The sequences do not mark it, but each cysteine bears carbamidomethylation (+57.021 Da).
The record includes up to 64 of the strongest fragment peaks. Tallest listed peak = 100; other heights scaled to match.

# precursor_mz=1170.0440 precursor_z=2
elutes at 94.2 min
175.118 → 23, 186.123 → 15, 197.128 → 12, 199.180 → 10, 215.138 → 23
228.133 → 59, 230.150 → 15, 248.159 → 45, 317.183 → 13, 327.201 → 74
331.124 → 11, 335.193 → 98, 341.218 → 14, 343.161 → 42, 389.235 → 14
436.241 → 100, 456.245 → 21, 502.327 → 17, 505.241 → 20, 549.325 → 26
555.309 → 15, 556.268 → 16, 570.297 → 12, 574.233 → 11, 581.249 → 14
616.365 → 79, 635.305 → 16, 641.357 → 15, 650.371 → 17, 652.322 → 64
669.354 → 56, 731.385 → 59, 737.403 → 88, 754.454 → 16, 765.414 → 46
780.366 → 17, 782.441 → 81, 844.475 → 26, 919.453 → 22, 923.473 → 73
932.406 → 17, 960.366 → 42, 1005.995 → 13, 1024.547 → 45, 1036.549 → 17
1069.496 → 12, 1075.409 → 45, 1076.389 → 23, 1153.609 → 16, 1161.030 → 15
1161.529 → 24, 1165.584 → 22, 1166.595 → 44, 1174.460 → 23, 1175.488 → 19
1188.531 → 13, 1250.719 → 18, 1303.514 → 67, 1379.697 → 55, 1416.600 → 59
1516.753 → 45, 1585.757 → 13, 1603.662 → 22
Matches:
1. GGGGTGDTGYHDVEIWSTLTSTK | 0.99
Calculated monoisotopic mass: 2338.0713 Da
Bonds covered: 13 of 22
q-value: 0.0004
Residues whose order the peaks leave open: G1-D7, T8-Y10, T22-K23
Peak labels:
175.118 → 23 = ?, 186.123 → 15 = ?, 197.128 → 12 = TL-H2O internal, 199.180 → 10 = ?, 215.138 → 23 = TL internal
228.133 → 59 = ?, 230.150 → 15 = y2-H2O, 248.159 → 45 = y2, 317.183 → 13 = y3-H2O, 327.201 → 74 = ?
331.124 → 11 = GTGD internal, 335.193 → 98 = y3, 341.218 → 14 = ?, 343.161 → 42 = ?, 389.235 → 14 = ?
436.241 → 100 = y4, 456.245 → 21 = ?, 502.327 → 17 = ?, 505.241 → 20 = ?, 549.325 → 26 = y5
555.309 → 15 = ?, 556.268 → 16 = ?, 570.297 → 12 = ?, 574.233 → 11 = ?, 581.249 → 14 = ?
616.365 → 79 = ?, 635.305 → 16 = ?, 641.357 → 15 = ?, 650.371 → 17 = y6, 652.322 → 64 = ?
669.354 → 56 = ?, 731.385 → 59 = ?, 737.403 → 88 = y7, 754.454 → 16 = ?, 765.414 → 46 = ?
780.366 → 17 = ?, 782.441 → 81 = ?, 844.475 → 26 = ?, 919.453 → 22 = y16++, 923.473 → 73 = y8
932.406 → 17 = ?, 960.366 → 42 = b11, 1005.995 → 13 = ?, 1024.547 → 45 = ?, 1036.549 → 17 = y9
1069.496 → 12 = ?, 1075.409 → 45 = b12, 1076.389 → 23 = ?, 1153.609 → 16 = ?, 1161.030 → 15 = p-H2O++
1161.529 → 24 = p-NH3++, 1165.584 → 22 = ?, 1166.595 → 44 = ?, 1174.460 → 23 = b13, 1175.488 → 19 = ?
1188.531 → 13 = ?, 1250.719 → 18 = ?, 1303.514 → 67 = b14, 1379.697 → 55 = y12, 1416.600 → 59 = b15
1516.753 → 45 = y13, 1585.757 → 13 = ?, 1603.662 → 22 = ?

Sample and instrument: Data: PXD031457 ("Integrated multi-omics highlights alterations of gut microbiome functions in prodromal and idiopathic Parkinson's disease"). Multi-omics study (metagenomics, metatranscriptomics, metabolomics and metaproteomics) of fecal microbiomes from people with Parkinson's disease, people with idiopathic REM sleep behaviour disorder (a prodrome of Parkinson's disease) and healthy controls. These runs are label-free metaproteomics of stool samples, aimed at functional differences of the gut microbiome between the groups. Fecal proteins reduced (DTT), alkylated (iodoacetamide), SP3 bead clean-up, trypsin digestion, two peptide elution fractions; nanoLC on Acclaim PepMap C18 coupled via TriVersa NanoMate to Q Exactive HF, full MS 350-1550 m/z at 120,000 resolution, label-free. Recorded for this sample: organism: human gut metagenome; material: feces. Proteins were digested with trypsin. Run on Q Exactive HF.